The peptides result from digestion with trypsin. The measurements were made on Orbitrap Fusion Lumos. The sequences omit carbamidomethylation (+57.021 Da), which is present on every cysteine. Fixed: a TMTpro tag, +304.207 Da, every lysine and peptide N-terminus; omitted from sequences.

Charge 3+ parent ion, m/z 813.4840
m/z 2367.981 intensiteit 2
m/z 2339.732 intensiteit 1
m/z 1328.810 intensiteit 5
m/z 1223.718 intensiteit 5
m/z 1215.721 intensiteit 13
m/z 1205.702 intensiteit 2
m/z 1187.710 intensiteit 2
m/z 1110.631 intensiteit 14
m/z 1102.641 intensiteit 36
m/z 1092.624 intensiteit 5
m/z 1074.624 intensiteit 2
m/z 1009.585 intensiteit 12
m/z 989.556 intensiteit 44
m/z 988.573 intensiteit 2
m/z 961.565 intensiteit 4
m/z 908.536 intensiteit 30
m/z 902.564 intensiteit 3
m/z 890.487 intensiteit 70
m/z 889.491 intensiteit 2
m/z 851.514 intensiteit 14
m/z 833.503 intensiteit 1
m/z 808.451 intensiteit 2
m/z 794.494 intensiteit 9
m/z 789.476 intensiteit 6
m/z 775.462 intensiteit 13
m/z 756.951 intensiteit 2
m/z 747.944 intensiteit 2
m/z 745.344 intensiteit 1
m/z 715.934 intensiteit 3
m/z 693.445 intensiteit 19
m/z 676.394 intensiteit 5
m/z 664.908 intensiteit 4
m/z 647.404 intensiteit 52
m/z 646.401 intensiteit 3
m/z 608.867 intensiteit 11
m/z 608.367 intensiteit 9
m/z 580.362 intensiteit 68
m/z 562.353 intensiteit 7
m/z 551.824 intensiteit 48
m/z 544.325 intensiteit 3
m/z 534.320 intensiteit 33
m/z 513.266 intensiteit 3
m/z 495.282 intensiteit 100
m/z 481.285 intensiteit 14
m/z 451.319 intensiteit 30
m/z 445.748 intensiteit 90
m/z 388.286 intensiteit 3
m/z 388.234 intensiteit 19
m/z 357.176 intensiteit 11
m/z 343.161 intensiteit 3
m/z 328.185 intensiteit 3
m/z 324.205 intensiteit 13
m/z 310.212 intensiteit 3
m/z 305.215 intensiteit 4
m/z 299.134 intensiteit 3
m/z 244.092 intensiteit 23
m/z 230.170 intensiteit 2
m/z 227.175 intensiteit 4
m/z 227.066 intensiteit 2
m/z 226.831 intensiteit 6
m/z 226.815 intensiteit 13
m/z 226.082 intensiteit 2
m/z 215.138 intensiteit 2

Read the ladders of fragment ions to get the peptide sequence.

Precursor: m/z 813.4840; charge: 3+; neutral mass: 2437.430 Da.

y ladder, starting at 19.018 for water plus a proton, read from the C-terminus:
y1 451.319: +432.301 = K(+304.21)
y2 580.362: +129.043 = E
y3 693.445: +113.083 = L/I
y4 794.494: +101.049 = T
y5 851.514: +57.020 = G
y6 908.536: +57.022 = G
y7 1009.585: +101.049 = T
y8 1110.631: +101.046 = T
y9 1223.718: +113.087 = L/I
Beyond the last y ion, up to the whole peptide (MH+): 1214.72 = a stretch that the mass alone does not identify

Take a proton (1.007) as the start and read the b series from the N-terminus:
b? 534.320: +533.313 = a gap (could be Q + T, after taking off the terminal +304.21, in either order)
b? 647.404: +113.084 = L/I
b? 775.462: +128.058 = Q
b? 890.487: +115.025 = D
b? 989.556: +99.069 = V
b? 1102.641: +113.085 = L/I
b? 1215.721: +113.080 = L/I
b? 1328.810: +113.089 = L/I

These steps get as far as <gap 533.313>LQDVLLLTTGGTLEK, leaving the gaps open. I and L are not distinguished.

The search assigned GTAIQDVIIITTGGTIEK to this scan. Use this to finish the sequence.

533.313 = (+304.21)-GTA (calculated 533.313)
Its calculated mass is 2437.429 Da, and the precursor gives 2437.430.

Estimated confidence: 0.99
Peak identities: b6 = 890.487, y2 = 580.362, b4 = 647.404, b7 = 989.556, b8 = 1102.641, b3 = 534.320, y6 = 908.536, y1 = 451.319, internal QD = 244.092, y3 = 693.445, y8 = 1110.631, y5 = 851.514, b5 = 775.462, b9 = 1215.721, y7 = 1009.585, internal IQD = 357.176, y4 = 794.494, y2-H2O = 562.353, y9 = 1223.718, y8-H2O = 1092.624, b10 = 1328.810, tag ion = 305.215, a7 = 961.565, internal II = 227.175, internal QDV = 343.161, internal DVI = 328.185, internal IT = 215.138, y9-H2O = 1205.702, y16^2+ = 988.573, y5-H2O = 833.503